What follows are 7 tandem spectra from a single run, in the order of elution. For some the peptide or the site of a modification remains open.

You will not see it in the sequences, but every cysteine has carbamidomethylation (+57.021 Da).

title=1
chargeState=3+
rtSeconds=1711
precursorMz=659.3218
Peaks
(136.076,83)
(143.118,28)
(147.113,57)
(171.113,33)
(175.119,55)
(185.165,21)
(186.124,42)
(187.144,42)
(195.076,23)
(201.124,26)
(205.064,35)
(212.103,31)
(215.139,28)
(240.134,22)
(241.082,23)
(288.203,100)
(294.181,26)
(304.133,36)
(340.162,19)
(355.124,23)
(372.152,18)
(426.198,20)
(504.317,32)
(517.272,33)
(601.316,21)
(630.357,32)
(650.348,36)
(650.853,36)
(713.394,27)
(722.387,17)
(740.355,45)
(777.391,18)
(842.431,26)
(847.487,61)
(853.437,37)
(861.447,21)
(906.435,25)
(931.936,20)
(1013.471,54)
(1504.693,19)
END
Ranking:
1. IGDGKPEGVSEEM(+15.99)INDLR at M+1, secure, 99%
Molecular formula: C81H135N23O32S | Backbone bonds with an ion: 9 of 17 | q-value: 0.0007
Ions assigned: a2 = 143.118 | b2 = 171.113 | y1 = 175.119 | y2 = 288.203 | y4 = 517.272 | y5 = 630.357 | y6-CH4SO = 713.394 | y6 = 777.391 | y7-CH4SO = 842.431 | b9 = 853.437 | y7 = 906.435 | y13 = 1504.693

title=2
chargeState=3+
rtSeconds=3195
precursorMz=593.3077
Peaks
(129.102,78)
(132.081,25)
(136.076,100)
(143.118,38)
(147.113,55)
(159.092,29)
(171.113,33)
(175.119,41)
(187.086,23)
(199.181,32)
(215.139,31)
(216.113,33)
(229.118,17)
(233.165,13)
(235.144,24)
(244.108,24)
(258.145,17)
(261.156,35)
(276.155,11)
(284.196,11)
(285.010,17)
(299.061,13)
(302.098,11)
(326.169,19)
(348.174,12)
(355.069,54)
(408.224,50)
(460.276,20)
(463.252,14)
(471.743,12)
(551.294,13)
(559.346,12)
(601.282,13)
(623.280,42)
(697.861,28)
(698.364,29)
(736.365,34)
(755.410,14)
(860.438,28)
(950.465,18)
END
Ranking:
1. YVINEQGLDDAVALEK at M+1, probable, 90%
Molecular formula: C78H125N19O28 | Backbone bonds with an ion: 5 of 15 | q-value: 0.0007
Ions assigned: y1-H2O = 129.102 | Imm-Y = 136.076 | y1 = 147.113 | a2 = 235.144 | y2-H2O = 258.145 | y2 = 276.155 | int(VAL) = 284.196 | int(DDA) = 302.098 | y4 = 460.276 | y5 = 559.346 | y8 = 860.438

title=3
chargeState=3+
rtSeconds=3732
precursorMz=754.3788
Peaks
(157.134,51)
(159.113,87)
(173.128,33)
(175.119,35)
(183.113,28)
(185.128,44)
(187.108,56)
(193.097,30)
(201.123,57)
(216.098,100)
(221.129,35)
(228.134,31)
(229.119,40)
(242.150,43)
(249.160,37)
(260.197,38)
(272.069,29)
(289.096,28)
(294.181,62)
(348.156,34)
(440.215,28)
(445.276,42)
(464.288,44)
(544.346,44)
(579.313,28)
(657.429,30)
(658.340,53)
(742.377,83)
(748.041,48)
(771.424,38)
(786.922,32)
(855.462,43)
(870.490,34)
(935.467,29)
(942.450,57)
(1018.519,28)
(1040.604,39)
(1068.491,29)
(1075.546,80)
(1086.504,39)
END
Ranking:
1. SVVGHPM(+15.99)FSQVGYIYDGIFK at M+1, probable, 90%
Molecular formula: C106H154N24O29S | Backbone bonds with an ion: 9 of 19 | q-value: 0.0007
Ions assigned: a2 = 159.113 | b2 = 187.108 | y2 = 294.181 | int(YIY) = 440.215 | y4 = 464.288 | y5 = 579.313 | y6 = 742.377 | p-H2O^3 = 748.041 | y7 = 855.462 | y8 = 1018.519 | b10-H2O = 1068.491 | y9 = 1075.546 | b10 = 1086.504

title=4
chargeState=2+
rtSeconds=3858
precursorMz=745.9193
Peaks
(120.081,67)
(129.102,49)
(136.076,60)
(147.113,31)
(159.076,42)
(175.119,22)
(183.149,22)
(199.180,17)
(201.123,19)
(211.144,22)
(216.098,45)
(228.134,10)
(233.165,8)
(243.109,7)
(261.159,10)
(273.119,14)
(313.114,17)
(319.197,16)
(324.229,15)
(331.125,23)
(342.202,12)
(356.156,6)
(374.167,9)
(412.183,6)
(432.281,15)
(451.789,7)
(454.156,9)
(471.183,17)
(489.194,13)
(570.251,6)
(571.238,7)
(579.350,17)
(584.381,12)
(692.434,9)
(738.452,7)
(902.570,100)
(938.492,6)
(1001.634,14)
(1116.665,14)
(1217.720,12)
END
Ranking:
1. SANTDVPIIFLTAK at M+1, secure, 99%
Molecular formula: C68H112N16O21 | Backbone bonds with an ion: 10 of 13 | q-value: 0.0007
Ions assigned: Imm-F = 120.081 | y1-H2O = 129.102 | y1 = 147.113 | b2 = 159.076 | int(PI-CO) = 183.149 | y2-NH3 = 201.123 | int(PI) = 211.144 | int(NT) = 216.098 | int(IF-CO) = 233.165 | int(IF) = 261.159 | b3 = 273.119 | int(NTD-H2O) = 313.114 | y3 = 319.197 | int(PII) = 324.229 | int(NTD) = 331.125 | b4-H2O = 356.156 | b4 = 374.167 | y4 = 432.281 | y8^2 = 451.789 | b5-H2O = 471.183 | b5 = 489.194 | b6-H2O = 570.251 | b6-NH3 = 571.238 | y5 = 579.350 | int(PIIFL) = 584.381 | y6 = 692.434 | y8 = 902.570 | y9 = 1001.634 | y10 = 1116.665 | y11 = 1217.720

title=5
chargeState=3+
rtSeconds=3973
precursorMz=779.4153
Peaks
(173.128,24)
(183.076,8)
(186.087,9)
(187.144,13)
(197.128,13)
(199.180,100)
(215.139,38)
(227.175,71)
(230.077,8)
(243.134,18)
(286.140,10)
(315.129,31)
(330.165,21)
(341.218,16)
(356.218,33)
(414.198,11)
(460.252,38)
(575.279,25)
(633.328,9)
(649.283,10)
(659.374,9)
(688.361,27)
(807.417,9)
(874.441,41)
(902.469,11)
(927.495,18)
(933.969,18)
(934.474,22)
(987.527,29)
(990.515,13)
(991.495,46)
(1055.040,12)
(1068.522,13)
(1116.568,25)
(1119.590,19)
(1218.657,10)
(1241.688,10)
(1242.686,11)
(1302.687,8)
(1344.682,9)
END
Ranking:
1. LLEIGAEDYIVKPFNPM(+15.99)ELK at M+1, probable, 90%
Molecular formula: C108H171N23O32S | Backbone bonds with an ion: 7 of 19 | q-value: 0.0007
Ions assigned: a2 = 199.180 | b2 = 227.175 | b3 = 356.218 | y5 = 633.328 | y8-CH4SO = 927.495 | y16^2 = 933.969 | y16^2 isotope = 934.474 | y17^2 = 990.515 | y8 = 991.495 | y18^2 = 1055.040 | y9 = 1119.590 | y10 = 1218.657

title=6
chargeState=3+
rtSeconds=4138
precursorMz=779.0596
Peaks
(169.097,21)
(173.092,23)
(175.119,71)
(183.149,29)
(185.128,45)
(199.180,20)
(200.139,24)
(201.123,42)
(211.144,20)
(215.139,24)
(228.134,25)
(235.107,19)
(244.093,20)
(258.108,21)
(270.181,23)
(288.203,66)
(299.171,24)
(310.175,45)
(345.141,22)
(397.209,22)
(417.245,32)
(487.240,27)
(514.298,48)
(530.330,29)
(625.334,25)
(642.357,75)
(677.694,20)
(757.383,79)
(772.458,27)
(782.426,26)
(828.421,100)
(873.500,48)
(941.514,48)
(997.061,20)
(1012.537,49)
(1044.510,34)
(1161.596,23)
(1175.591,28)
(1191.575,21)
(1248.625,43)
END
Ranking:
1. ALNPYTQNAAFMALADQPEIR at M+1, secure, 99%
Molecular formula: C103H160N28O32S | Backbone bonds with an ion: 12 of 20 | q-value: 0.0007
Ions assigned: y1 = 175.119 | b2 = 185.128 | int(LN-CO) = 200.139 | int(LN) = 228.134 | int(DQ) = 244.093 | y2 = 288.203 | b3 = 299.171 | y3 = 417.245 | y4 = 514.298 | y5-NH3 = 625.334 | y5 = 642.357 | y6 = 757.383 | y7 = 828.421 | y9 = 1012.537 | b10 = 1044.510 | b11 = 1191.575

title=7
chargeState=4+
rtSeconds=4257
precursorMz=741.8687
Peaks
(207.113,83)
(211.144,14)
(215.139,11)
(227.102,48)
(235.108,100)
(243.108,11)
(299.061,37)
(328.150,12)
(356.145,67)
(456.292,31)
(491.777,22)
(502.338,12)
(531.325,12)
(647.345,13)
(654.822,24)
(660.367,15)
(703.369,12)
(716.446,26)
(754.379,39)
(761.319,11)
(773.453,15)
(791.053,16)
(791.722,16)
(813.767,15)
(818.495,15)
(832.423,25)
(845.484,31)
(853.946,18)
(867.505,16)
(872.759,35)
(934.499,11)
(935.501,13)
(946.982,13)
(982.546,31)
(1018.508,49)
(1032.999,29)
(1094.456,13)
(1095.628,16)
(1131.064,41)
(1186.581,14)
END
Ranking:
1. AYIPEEPVGDADHCAELIHEFLPIAR at M+2, uncertain, 60%
Ions assigned: a2 = 207.113 | b2 = 235.108 | int(PEE) = 356.145 | y4 = 456.292 | y8^2 = 491.777 | y6 = 716.446 | y7 = 845.484 | y8 = 982.546 | y9 = 1095.628

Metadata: Protein digestion was performed with trypsin. Source instrument: Q Exactive HF.